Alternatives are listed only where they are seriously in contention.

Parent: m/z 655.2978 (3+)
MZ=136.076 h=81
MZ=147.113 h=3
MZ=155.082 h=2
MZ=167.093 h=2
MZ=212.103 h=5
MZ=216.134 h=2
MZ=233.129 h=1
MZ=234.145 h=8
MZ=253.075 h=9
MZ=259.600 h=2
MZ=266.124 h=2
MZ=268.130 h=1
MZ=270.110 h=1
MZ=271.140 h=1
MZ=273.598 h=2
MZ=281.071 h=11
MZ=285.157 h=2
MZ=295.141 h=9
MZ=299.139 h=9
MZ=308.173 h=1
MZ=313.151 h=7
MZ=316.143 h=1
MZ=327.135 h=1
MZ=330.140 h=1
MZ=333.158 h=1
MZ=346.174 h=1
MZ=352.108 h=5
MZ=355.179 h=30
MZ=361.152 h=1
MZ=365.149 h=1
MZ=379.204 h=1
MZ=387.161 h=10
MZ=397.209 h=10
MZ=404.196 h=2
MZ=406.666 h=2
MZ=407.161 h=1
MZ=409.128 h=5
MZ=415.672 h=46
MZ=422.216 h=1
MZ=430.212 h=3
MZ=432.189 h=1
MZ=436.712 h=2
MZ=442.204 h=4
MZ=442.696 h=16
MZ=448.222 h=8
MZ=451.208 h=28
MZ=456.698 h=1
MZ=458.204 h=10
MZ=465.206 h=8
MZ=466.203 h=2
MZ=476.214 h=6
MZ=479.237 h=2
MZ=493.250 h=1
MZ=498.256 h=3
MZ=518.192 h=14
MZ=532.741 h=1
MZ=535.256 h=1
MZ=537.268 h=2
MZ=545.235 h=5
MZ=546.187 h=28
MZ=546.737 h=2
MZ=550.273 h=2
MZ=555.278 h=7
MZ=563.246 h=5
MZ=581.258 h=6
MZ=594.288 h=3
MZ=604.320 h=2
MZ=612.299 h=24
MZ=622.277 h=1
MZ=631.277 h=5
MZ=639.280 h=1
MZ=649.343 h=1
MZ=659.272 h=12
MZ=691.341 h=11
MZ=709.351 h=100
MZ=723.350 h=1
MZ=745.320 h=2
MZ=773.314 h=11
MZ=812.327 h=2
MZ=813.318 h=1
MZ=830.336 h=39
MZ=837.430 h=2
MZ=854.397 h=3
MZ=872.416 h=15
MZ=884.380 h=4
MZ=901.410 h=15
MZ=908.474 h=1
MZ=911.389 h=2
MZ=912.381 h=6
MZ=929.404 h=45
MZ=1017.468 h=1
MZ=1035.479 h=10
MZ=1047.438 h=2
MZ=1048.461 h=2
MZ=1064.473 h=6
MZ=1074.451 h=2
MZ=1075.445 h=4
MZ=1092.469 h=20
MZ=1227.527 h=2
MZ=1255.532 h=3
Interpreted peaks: 709.351 = y7, 136.076 = imm Y, 415.672 = b8(2+), 929.404 = b9, 830.336 = b8, 355.179 = y7(2+), 546.187 = b5, 612.299 = y6, 1092.469 = b10, 901.410 = a9, 872.416 = y8, 518.192 = a5, 659.272 = b6, 281.071 = b2, 691.341 = y7-18, 773.314 = b7, 387.161 = b7(2+), 397.209 = y3, 1035.479 = y9, 253.075 = a2, 299.139 = int. YY-28, 465.206 = b9(2+), 234.145 = y2, 313.151 = int. PGGT, 555.278 = y5, 912.381 = b9-17, 1064.473 = a10, 476.214 = int. PGGTY, 409.128 = b4, 563.246 = int. PGGTYS, 212.103 = int. PGG, 631.277 = a6, 352.108 = b3, 1075.445 = b10-17, 1255.532 = b11, 498.256 = y4, 147.113 = y1, 594.288 = y6-18, 854.397 = y8-18, 216.134 = y2-18, 285.157 = int. LNG, 155.082 = int. PG, 911.389 = b9-18, 406.666 = b8-18(2+), 266.124 = int. HAG, 436.712 = y8(2+), 273.598 = b5(2+), 1074.451 = b10-18, 812.327 = b8-18, 546.737 = b10(2+), 745.320 = a7, 537.268 = y5-18, 407.161 = b8-17(2+), 271.140 = int. NGV, 330.140 = b6(2+), 308.173 = int. GHL, 1017.468 = y9-18, 346.174 = y7-18(2+), 327.135 = int. YY, 422.216 = int. GHLN
Interpretation: C[+39.9949]HAGHLNGVYYPGGTYSK
Confidence: more likely than not, 75%

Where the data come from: Organism(s): Sus scrofa domesticus. Experimental condition: material: decellularized heart extracellular matrix hydrogel. Digestion enzyme: trypsin. Instrument = Q Exactive HF; fragmentation = HCD.